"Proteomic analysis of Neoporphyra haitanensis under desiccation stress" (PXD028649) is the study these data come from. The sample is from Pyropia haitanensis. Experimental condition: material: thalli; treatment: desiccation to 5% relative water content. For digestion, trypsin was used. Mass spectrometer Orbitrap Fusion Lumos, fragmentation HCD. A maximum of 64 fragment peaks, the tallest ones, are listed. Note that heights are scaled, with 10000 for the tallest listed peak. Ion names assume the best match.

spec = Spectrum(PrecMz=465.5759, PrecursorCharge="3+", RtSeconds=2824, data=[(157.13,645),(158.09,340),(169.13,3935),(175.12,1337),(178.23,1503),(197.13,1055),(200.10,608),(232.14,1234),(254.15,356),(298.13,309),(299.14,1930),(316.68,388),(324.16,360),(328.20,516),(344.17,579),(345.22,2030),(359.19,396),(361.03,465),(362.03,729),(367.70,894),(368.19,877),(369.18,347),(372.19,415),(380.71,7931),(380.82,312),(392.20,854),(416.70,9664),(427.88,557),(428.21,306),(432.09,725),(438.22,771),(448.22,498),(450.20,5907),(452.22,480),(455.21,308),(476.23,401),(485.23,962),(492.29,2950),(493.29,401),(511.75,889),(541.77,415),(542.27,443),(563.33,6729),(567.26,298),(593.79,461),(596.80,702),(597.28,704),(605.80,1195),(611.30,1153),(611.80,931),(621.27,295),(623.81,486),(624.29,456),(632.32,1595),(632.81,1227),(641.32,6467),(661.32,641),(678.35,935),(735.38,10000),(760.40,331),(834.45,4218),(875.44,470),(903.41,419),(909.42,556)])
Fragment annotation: nothing assigned
Proposed peptide: no reliable match
Precursor neutral mass: 1393.706 Da